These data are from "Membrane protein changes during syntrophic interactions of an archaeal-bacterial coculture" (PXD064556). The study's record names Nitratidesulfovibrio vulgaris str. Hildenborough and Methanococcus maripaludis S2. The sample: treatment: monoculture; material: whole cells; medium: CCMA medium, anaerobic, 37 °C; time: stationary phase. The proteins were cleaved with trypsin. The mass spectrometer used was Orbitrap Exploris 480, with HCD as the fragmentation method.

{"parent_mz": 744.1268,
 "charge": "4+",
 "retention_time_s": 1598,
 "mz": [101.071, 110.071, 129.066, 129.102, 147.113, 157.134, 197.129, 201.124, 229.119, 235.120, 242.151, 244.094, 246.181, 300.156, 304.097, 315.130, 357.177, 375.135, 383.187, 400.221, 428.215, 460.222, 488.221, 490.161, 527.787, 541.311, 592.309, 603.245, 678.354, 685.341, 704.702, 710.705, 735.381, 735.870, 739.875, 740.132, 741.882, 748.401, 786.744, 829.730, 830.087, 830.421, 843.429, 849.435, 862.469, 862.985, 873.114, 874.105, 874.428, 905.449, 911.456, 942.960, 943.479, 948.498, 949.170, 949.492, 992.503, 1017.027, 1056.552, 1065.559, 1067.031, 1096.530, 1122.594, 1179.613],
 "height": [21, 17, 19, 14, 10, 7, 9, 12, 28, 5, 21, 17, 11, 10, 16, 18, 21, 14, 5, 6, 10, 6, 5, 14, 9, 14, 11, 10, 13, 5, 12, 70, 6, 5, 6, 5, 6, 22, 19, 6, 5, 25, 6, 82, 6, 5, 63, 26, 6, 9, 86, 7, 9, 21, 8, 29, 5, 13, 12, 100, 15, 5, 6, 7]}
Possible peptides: {"GALDAGMDIPHGDKIIADEERLN[Deamidated]GTHVK": "fairly high"}
Mods: deamidation on N23
Chemical formula: C126H205N37O44S
Monoisotopic mass: 2972.4662 Da
Mass error: +4.0 ppm
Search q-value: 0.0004
Species: Methanococcus maripaludis
Precursor neutral mass: 2972.478 Da
Residues whose order the peaks leave open: G1-A2, G12-D13, A17-D18, E20-N23, G24-H26
Labelled peaks: 147.11 = y1, 246.18 = y2, 541.31 = y5, 527.79 = y9 2+, 592.31 = y10 2+, 685.34 = y12 2+, 741.88 = y13 2+, 862.47 = y15 2+, 948.50 = y17 2+, 1017.03 = y18 2+, 678.35 = y18 3+, 1065.56 = y19 2+, 710.71 = y19 3+, 748.40 = y20 3+, 1179.61 = y21 2+, 786.74 = y21 3+, 830.42 = y22 3+, 849.44 = y23 3+, 873.11 = y24 3+, 911.46 = y25 3+, 129.07 = b2, 242.15 = b3, 357.18 = b4, 428.22 = b5, 460.22 = b14 3+, 129.10 = y1-H2O, 1056.55 = y19-H2O 2+, 101.07 = a2, 400.22 = a5, 739.88 = precursor-NH3 4+, 201.12 = int(LD-CO), 229.12 = int(LD), 235.12 = int(PH), 244.09 = int(DAG), 300.16 = int(ALD), 304.10 = int(GMD), 375.14 = int(DAGM), 110.07 = Imm-H, 740.13 = precursor-NH3 4+ isotope